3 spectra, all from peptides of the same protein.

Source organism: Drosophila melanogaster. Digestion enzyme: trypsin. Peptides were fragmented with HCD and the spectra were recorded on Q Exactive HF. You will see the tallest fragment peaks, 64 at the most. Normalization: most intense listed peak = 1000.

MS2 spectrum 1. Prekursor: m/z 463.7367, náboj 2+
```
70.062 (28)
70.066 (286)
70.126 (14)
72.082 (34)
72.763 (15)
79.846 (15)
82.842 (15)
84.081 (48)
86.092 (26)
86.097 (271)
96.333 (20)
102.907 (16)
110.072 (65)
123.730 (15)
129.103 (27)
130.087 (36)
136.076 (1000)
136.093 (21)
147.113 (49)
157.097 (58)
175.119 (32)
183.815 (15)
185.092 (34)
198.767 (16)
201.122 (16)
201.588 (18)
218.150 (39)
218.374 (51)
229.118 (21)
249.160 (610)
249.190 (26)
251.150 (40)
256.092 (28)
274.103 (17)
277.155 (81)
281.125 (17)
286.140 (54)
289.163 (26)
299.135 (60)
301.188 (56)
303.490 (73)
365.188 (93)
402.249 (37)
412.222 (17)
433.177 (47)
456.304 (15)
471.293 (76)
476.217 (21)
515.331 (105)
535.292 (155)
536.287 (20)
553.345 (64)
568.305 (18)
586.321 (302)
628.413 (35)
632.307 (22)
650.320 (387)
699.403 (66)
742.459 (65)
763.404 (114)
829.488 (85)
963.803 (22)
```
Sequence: YLDGIM[Oxidation]AK
Confidence: confident
Peak identities: 147.113 y(1)+; 218.150 y(2)+; 365.188 y(3)+; 535.292 y(5)+; 650.320 y(6)+; 763.404 y(7)+; 277.155 b(2)+; 129.103 y(1)-H2O+; 130.087 y(1)-NH3+; 201.122 y(2)-NH3+; 301.188 y(3)-CH4SO+; 471.293 y(5)-CH4SO+; 586.321 y(6)-CH4SO+; 632.307 y(6)-H2O+; 699.403 y(7)-CH4SO+; 249.160 a(2)+; 229.118 internal-LD; 286.140 internal-LDG; 433.177 internal-DGIM[Oxidation]; 84.081 K-NH3 immonium; 86.097 L/I immonium; 136.076 Y immonium

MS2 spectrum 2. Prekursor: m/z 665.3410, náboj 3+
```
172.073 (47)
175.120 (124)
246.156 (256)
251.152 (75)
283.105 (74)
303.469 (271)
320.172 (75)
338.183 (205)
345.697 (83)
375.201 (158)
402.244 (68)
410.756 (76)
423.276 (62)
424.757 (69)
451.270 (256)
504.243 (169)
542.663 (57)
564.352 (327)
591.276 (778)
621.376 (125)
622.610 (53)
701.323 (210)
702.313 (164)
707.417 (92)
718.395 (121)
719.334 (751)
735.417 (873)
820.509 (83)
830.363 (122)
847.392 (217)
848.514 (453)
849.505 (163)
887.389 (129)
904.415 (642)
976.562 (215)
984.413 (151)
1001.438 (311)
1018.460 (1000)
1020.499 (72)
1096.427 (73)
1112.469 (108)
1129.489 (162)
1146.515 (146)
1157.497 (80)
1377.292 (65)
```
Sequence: VTHLLGNIQNGQQSEEAR
Confidence: confident
Peak identities: 175.120 y(1)+; 246.156 y(2)+; 375.201 y(3)+; 504.243 y(4)+; 591.276 y(5)+; 719.334 y(6)+; 847.392 y(7)+; 904.415 y(8)+; 1018.460 y(9)+; 1146.515 y(10)+; 338.183 b(3)+; 451.270 b(4)+; 564.352 b(5)+; 621.376 b(6)+; 735.417 b(7)+; 424.757 b(8)++; 976.562 b(9)+; 701.323 y(6)-H2O+; 702.313 y(6)-NH3+; 830.363 y(7)-NH3+; 887.389 y(8)-NH3+; 1001.438 y(9)-NH3+; 1129.489 y(10)-NH3+; 320.172 b(3)-H2O+; 718.395 b(7)-NH3+; 423.276 a(4)+; 172.073 internal-GN; 251.152 internal-HL

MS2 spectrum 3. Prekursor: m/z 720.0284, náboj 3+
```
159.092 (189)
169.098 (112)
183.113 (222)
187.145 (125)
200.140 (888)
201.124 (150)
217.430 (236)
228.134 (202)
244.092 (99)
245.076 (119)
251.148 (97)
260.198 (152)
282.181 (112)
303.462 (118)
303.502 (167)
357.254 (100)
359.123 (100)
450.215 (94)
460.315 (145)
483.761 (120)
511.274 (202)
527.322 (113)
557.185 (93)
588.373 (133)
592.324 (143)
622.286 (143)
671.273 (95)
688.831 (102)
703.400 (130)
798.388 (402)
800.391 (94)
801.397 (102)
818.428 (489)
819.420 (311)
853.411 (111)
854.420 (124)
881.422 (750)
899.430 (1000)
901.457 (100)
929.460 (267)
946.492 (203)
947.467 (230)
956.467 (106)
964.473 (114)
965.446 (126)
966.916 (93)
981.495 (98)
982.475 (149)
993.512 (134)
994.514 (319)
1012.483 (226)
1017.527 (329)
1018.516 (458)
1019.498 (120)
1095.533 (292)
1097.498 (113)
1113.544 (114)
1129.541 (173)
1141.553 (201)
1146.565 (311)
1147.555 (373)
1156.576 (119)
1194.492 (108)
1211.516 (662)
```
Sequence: M[Oxidation]IHITGETIEAQDDQSLLK
Confidence: confident
Peak identities: 260.198 y(2)+; 187.145 y(3)++; 460.315 y(4)+; 588.373 y(5)+; 703.400 y(6)+; 818.428 y(7)+; 946.492 y(8)+; 1017.527 y(9)+; 1146.565 y(10)+; 511.274 b(4)+; 798.388 b(7)+; 899.430 b(8)+; 450.215 b(8)++; 1141.553 b(10)+; 801.397 y(7)-NH3+; 929.460 y(8)-NH3+; 1129.541 y(10)-NH3+; 881.422 b(8)-H2O+; 994.514 b(9)-H2O+; 183.113 internal-SL-H2O; 201.124 internal-SL; 244.092 internal-QD; 359.123 internal-QDD

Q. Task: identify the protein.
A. FI07923p (Karybeta3, Q9VN44).

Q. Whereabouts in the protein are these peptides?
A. VTHLLGNIQNGQQSEEAR (39-56), MIHITGETIEAQDDQSLLK (220-238), YLDGIMAK (482-489).

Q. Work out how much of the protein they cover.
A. They account for 45 of the protein's 1105 residues (4%).